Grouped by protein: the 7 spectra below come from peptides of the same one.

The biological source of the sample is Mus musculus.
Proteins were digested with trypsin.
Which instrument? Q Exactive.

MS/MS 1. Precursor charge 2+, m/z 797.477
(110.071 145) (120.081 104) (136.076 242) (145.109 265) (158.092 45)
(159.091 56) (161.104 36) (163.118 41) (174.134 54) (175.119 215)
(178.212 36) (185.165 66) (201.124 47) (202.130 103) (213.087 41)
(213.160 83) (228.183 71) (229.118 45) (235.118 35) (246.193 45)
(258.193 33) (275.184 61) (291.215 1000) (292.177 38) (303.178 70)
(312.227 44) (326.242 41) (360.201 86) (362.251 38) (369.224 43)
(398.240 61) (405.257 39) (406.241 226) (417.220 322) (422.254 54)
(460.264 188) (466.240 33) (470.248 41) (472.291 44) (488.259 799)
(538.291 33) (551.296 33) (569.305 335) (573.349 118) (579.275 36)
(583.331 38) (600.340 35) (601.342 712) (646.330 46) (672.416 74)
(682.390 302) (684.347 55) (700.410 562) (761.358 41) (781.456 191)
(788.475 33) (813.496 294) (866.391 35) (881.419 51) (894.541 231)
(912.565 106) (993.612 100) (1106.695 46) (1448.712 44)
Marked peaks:
  136.076 imm. Y
  145.109 tag ion
  174.134 a1
  185.165 int LV-CO
  202.130 b1
  213.160 int LV
  275.184 a2
  291.215 y1
  303.178 b2
  312.227 int VLV
  326.242 int LVL
  360.201 b3
  406.241 y2
  417.220 b4
  460.264 a5
  470.248 b5-H2O
  488.259 b5
  551.296 y3-H2O
  569.305 y3
  573.349 a6
  583.331 b6-H2O
  601.342 b6
  672.416 a7
  682.390 y4
  700.410 b7
  781.456 y5
  788.475 precursor-H2O 2+
  813.496 b8
  894.541 y6
  912.565 b9
  993.612 y7
  1106.695 y8
Putative peptide: [iTRAQ4plex]-GTGGALVLVLYDK[iTRAQ4plex]
Reliability: 99%

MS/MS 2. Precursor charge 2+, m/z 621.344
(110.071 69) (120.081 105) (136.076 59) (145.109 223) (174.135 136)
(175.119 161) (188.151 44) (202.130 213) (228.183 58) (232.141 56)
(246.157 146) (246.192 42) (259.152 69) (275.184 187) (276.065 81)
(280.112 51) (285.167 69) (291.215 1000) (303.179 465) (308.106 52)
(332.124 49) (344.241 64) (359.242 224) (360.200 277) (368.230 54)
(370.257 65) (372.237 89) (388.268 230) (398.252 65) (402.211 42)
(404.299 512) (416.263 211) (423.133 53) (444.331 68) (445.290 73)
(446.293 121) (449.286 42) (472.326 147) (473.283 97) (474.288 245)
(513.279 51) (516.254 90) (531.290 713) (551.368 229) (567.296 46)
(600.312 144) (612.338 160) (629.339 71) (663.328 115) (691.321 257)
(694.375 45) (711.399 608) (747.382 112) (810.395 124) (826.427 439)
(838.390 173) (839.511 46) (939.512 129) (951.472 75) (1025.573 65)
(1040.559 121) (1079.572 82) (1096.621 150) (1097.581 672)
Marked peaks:
  120.081 imm. F
  145.109 tag ion
  174.135 a1
  202.130 b1
  275.184 a2
  276.065 int DC[Carbamidomethyl]
  280.112 int C[Carbamidomethyl]F-CO
  285.167 b2-H2O
  291.215 y1
  303.179 b2
  308.106 int C[Carbamidomethyl]F
  388.268 a3
  398.252 b3-H2O
  404.299 y2
  416.263 b3
  423.133 int DC[Carbamidomethyl]F
  513.279 b4-H2O
  531.290 b4
  551.368 y3
  612.338 precursor-H2O 2+
  663.328 a5
  691.321 b5
  694.375 y4-NH3
  711.399 y4
  810.395 a6
  826.427 y5
  838.390 b6
  939.512 y6
  951.472 b7
  1040.559 y7
Putative peptide: [iTRAQ4plex]-GTIDC[Carbamidomethyl]FLK[iTRAQ4plex]
Reliability: 99%

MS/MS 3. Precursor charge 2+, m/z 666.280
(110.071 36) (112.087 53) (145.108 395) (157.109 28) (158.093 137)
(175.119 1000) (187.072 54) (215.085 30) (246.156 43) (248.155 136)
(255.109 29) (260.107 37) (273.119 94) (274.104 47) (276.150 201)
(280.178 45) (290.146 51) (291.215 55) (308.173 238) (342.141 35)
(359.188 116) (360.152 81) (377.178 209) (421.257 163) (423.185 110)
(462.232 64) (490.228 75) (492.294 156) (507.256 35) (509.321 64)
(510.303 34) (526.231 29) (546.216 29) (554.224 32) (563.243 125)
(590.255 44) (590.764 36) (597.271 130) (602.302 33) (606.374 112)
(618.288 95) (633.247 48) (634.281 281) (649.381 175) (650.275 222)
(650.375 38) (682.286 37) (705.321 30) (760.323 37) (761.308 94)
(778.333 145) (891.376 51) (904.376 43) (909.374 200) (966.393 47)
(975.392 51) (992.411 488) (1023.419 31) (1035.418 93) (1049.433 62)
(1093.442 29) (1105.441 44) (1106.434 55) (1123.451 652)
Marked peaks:
  112.087 imm. R-NH3
  145.108 tag ion
  157.109 y1-H2O
  158.093 y1-NH3
  175.119 y1
  187.072 int GE
  248.155 a1
  260.107 int MQ
  273.119 y2-NH3
  274.104 int SGE
  276.150 b1
  290.146 y2
  359.188 b2-CH4SO
  360.152 y3-NH3
  377.178 y3
  423.185 b2
  490.228 b3-CH4SO
  526.231 a3
  546.216 y5-NH3
  554.224 b3
  563.243 y5
  618.288 b4-CH4SO
  633.247 y6-NH3
  634.281 precursor-CH4SO 2+
  650.275 y6
  682.286 b4
  705.321 b5-CH4SO
  760.323 y7-H2O
  761.308 y7-NH3
  778.333 y7
  909.374 y8
  992.411 y9-CH4SO
  1093.442 b9-CH4SO
Putative peptide: [iTRAQ4plex]-MM[Oxidation]MQSGESDR
Reliability: 98%

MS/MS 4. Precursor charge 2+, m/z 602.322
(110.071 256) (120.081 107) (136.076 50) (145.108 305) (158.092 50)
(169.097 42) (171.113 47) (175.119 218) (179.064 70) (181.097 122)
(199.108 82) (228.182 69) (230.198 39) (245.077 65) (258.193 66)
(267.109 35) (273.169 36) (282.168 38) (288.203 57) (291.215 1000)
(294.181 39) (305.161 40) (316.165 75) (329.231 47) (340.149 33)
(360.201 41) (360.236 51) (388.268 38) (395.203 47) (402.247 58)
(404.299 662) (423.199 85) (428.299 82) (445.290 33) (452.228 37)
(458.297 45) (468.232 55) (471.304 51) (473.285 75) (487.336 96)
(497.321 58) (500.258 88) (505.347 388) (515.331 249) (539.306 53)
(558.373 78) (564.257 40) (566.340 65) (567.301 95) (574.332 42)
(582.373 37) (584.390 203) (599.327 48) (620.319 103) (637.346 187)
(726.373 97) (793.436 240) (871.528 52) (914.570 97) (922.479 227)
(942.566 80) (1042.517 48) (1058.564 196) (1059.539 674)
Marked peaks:
  110.071 imm. H
  120.081 imm. F
  145.108 tag ion
  158.092 y1-NH3
  175.119 y1
  282.168 b1
  305.161 y2-NH3
  316.165 int PAF
  360.201 y6-NH3 2+
  452.228 y3-NH3
  468.232 b3
  539.306 a4
  567.301 b4
  620.319 y5-NH3
  637.346 y5
  793.436 y7
  922.479 y8
Putative peptide: [iTRAQ4plex]-HEGVPAFFR
Reliability: 99%

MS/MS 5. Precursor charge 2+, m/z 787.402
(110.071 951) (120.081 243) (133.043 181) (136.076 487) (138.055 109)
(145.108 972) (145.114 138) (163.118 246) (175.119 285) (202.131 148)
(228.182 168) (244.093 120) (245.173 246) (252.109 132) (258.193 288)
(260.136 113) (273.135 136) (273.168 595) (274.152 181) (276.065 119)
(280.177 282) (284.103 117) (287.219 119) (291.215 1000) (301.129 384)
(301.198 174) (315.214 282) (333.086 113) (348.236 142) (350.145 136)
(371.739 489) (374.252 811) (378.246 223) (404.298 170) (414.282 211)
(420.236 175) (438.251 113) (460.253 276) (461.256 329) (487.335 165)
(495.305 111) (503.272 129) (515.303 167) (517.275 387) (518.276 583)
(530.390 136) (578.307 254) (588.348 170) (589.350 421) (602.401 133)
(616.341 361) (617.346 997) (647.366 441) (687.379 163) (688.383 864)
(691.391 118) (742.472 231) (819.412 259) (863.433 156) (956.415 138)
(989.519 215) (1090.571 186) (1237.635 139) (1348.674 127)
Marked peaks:
  120.081 imm. F
  133.043 imm. C(cam)
  145.108 tag ion
  245.173 a1
  273.168 b1
  291.215 y1
  374.252 y2-CH4SO
  420.236 b2
  438.251 y2
  487.335 y3-CH4SO
  503.272 b3-H2O
  578.307 b4
  647.366 y4-CH4SO
  691.391 b5
  819.412 y6-CH4SO
  863.433 b7
  989.519 y8-CH4SO
  1090.571 y9-CH4SO
  1237.635 y10-CH4SO
Putative peptide: [iTRAQ4plex]-QFTGLGDC[Carbamidomethyl]IM[Oxidation]K[iTRAQ4plex]
Reliability: 99%

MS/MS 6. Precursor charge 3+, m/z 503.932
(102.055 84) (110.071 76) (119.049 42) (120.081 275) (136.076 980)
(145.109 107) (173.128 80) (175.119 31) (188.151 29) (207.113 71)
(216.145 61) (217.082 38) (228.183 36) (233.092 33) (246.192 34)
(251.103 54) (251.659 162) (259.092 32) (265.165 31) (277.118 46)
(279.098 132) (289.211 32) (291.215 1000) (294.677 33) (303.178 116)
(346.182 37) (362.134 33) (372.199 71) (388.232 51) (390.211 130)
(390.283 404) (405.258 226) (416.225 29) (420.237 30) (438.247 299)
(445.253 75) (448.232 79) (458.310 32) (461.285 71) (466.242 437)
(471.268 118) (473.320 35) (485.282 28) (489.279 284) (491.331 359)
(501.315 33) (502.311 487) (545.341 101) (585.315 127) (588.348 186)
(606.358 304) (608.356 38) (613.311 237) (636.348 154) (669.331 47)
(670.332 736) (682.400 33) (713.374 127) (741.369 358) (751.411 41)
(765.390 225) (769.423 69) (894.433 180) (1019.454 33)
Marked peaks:
  120.081 imm. F
  136.076 imm. Y
  145.109 tag ion
  188.151 a1
  216.145 b1
  217.082 int DT
  233.092 int SY-H2O
  251.103 int SY
  279.098 int YD
  291.215 y1
  294.677 y4-H2O 2+
  303.178 b2
  390.283 y2
  438.247 a3
  448.232 b3-H2O
  466.242 b3
  473.320 y3-H2O
  491.331 y3
  585.315 a4
  588.348 y4-H2O
  606.358 y4
  613.311 b4
  670.332 b5
  713.374 a6
  741.369 b6
  751.411 y5-H2O
  769.423 y5
  1019.454 b8
Putative peptide: [iTRAQ4plex]-ASYFGAYDTVK[iTRAQ4plex]
Reliability: 99%

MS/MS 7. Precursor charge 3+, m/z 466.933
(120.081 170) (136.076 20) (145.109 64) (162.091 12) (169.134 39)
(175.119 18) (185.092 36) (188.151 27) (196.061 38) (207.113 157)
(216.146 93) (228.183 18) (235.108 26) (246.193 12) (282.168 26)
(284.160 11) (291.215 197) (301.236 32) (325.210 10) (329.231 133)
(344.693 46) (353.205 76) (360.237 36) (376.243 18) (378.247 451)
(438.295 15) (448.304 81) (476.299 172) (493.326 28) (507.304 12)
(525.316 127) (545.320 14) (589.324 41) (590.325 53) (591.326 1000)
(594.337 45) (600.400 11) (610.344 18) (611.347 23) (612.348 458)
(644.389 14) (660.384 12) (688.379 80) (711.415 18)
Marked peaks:
  120.081 imm. F
  145.109 tag ion
  188.151 a1
  207.113 int SF-CO
  216.146 b1
  235.108 int SF
  284.160 int PVS
  291.215 y1
  301.236 a2
  329.231 b2
  360.237 y2-H2O
  378.247 y2
  448.304 a3
  476.299 b3
  507.304 y3-H2O
  525.316 y3
  591.326 b4
  594.337 y4-H2O
  612.348 y4
  660.384 a5
  688.379 b5
  711.415 y5
Putative peptide: [iTRAQ4plex]-ALFDPVSFSK[iTRAQ4plex]
Reliability: 99%

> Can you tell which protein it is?
ADP/ATP translocase 4 (Slc25a31, Q3V132).

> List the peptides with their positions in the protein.
ALFDPVSFSK (14-23), QFTGLGDCIMK (166-176), ASYFGAYDTVK (202-212), MMMQSGESDR (251-260), GTIDCFLK (264-271), HEGVPAFFR (275-283), GTGGALVLVLYDK (292-304).

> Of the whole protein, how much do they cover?
They account for 72 of the protein's 320 residues (22%).